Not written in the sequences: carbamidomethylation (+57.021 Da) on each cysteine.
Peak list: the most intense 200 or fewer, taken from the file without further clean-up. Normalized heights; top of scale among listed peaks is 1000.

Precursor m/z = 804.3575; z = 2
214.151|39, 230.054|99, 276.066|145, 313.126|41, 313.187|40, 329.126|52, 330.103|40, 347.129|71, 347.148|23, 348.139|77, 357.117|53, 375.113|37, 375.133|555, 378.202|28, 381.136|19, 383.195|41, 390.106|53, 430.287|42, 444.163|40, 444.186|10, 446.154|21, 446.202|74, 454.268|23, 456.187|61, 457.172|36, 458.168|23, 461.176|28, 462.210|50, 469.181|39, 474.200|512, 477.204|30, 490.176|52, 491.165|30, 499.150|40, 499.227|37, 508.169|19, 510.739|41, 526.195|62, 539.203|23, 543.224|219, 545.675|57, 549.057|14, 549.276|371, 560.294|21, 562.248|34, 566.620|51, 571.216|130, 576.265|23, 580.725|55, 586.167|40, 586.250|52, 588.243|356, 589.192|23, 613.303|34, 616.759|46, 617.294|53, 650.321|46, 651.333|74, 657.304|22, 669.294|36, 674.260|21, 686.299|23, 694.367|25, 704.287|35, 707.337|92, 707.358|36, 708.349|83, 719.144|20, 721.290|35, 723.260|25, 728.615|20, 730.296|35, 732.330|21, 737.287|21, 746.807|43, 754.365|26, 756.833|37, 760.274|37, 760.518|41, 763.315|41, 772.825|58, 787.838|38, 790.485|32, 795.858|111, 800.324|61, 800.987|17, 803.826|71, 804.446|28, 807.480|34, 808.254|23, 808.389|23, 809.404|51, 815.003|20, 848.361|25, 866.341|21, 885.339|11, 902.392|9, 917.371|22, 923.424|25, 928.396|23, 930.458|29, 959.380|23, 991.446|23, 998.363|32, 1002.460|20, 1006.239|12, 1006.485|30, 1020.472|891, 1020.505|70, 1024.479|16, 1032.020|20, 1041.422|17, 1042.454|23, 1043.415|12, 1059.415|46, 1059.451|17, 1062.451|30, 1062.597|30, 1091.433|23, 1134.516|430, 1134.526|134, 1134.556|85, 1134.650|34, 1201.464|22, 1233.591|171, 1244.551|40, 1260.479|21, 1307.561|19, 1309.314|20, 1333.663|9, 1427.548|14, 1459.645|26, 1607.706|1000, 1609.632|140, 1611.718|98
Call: CDVVNPDTGTPYNR
Match probability: 0.99
Modifications: only the fixed ones; Chemical formula: C66H102N20O25S; Calculated monoisotopic mass: 1606.7046 Da; Mass error: -2.6 ppm; Matched intensity: 54%; Protein match: Glutamine synthetase (glnA, A0A0H3C9D7); Residues: 91-104; Species: Caulobacter vibrioides; Precursor neutral mass: 1606.700 Da; Stretches of unproven order: C1-D2, P11-R14
Matched peaks: y4 at 549.276; y5 +T at 650.321; y6 +G at 707.337; y7 +T at 808.389; y8 +D at 923.424; y8^2+ at 462.210; y9 +P at 1020.472; y9^2+ at 510.739; y10 +N at 1134.516; y11 +V at 1233.591; y11^2+ at 617.294; b2 +CD at 276.066; b3 +V at 375.133; b4 +V at 474.200; b5 +N at 588.243; b7 +PD at 800.324; b10 +TGT at 1059.451; y9-18 at 1002.460; b3-18 at 357.117; b4-18 at 456.187; b5-17 at 571.216; b10-18 at 1041.422; p at 1607.706; int(VVN) at 313.187

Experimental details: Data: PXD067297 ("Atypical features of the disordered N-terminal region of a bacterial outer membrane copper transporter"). Biological source: Caulobacter vibrioides NA1000. Digestion enzyme: trypsin. Instrument | timsTOF Pro.